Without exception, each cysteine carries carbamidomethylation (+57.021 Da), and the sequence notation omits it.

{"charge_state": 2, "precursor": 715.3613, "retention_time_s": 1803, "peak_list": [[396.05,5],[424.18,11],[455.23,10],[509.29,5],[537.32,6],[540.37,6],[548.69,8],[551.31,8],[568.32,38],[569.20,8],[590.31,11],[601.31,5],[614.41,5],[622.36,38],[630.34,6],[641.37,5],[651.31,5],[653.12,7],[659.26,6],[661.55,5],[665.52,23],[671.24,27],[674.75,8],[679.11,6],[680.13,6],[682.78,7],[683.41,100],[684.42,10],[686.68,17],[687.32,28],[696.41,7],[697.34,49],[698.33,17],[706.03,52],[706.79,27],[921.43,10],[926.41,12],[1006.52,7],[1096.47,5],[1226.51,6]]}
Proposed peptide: GEFGLNM[Oxidation]KLGYGK
Est. probability: 0.99
Not ruled out: none
Mods: oxidation on M7; Chemical formula: C64H100N16O19S; Mass error: +0.6 ppm; Intensity explained: 34%; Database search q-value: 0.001; Specificity: one end was not made by the enzyme; Order taken from the database: G4-L5, N6-M7, G10-Y11, G12-K13
Matched peaks: 424.18 [y4]; 537.32 [y5]; 665.52 [y6]; 926.41 [y8]; 1096.47 [y10]; 548.69 [y10++]; 622.36 [y11++]; 687.32 [y12++]; 1006.52 [b9]; 1226.51 [b11]; 601.31 [b6-NH3]; 590.31 [a6]; 706.03 [prec-H2O++]

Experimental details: Recorded for this sample: run type: standard; material: synthetic tryptic peptide pool. The fragmentation method was CID, and the measurements were made on Orbitrap Fusion ETD. Expect fragment mass errors of up to 0.5 m/z. Material: synthetic peptides.